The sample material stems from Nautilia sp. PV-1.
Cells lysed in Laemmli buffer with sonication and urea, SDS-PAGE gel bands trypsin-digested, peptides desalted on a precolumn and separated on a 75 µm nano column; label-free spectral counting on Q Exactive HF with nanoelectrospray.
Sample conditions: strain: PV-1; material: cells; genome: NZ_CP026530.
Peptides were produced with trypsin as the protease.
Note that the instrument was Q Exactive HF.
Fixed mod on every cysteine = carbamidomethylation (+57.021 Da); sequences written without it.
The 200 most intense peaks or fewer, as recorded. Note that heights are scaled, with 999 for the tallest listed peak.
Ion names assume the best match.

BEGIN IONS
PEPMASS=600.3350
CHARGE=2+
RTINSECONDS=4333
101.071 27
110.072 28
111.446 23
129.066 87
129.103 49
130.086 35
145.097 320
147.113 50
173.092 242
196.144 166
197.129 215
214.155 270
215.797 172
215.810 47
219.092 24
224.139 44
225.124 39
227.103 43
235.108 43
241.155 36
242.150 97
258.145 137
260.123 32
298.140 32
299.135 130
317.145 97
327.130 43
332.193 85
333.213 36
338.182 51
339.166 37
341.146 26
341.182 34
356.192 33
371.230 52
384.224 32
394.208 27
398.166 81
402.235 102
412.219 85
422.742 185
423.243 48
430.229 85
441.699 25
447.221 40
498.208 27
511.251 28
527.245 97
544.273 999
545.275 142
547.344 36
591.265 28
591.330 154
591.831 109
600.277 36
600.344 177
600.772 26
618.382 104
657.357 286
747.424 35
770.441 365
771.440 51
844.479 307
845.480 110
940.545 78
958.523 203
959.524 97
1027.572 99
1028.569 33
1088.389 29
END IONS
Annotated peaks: 544.273 -> y5, 770.441 -> y7, 145.097 -> a2, 657.357 -> y6, 173.092 -> b2, 591.330 -> precursor-H2O++, 545.275 -> y5 iso1, 258.145 -> internal-SGI, 299.135 -> b4-H2O, 591.831 -> precursor-H2O++ iso1, 402.235 -> a5, 1027.572 -> y10, 317.145 -> b4, 527.245 -> y5-NH3, 412.219 -> b5-H2O, 430.229 -> b5, 332.193 -> y3, 398.166 -> internal-PDNA, 940.545 -> y9, 371.230 -> internal-SGII, 771.440 -> y7 iso1, 147.113 -> y1, 129.103 -> y1-H2O, 327.130 -> internal-PDN, 447.221 -> y4, 130.086 -> y1-NH3, 1028.569 -> y10 iso1, 260.123 -> b3
Suggested sequence: TASGIIIPDNAK (prob. 99%)
Modified residues: none | Elemental formula: C52H90N14O18 | Calculated monoisotopic mass: 1198.6558 Da | Precursor mass error: -0.3 ppm | Bond coverage: 9 of 11 | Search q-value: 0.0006 | Protein match: Co-chaperonin GroES (groS, B9L697) | Location: 20-31 | Measured neutral mass: 1198.655 Da
Further peaks fit a co-eluting peptide: QINPEATISVK [z=2] - 242.150 -> b2, 333.213 -> y3, 356.192 -> b3, 547.344 -> y5, 618.382 -> y6, 747.424 -> y7, 844.479 -> y8, 958.523 -> y9